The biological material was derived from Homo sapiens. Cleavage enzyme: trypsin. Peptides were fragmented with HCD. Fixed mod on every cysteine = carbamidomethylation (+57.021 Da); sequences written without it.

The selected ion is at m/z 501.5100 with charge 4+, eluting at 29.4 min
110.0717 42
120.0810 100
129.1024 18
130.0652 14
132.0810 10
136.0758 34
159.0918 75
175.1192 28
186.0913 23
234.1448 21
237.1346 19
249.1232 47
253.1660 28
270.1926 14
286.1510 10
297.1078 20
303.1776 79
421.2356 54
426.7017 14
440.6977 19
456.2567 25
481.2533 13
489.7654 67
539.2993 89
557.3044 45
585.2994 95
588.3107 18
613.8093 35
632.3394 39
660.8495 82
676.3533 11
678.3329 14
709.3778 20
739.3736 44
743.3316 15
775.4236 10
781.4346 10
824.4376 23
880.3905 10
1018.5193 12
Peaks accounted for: 110.07 imm. H, 159.09 imm. W, 175.12 y1, 237.13 internal VH, 253.17 b2-NH3, 270.19 b2, 286.15 y2-NH3, 303.18 y2, 421.24 y7^2, 456.26 b4, 481.25 y8-NH3^2, 489.77 y8^2, 539.30 y9^2, 557.30 a5, 585.30 b5, 588.31 y5, 632.34 y10^2, 660.85 y11^2, 709.38 y12^2, 739.37 b7, 824.44 y7-NH3
Assignment: LREGEPGWVHPRGVEQR selected as M+1, good
Mods: none | Formula: C87H136N30O25 | Calculated monoisotopic mass: 2001.0293 Da | Matched intensity: 68% | Cleavages seen: 11 of 16 | Protein match: Galactosylgalactosylxylosylprotein 3-beta-glucuronosyltransferase 3 (B3GAT3, O94766) | Protein positions: 145-161 | Stretches of unproven order: L1-R2, E3-G4, P11-R12, G13-E15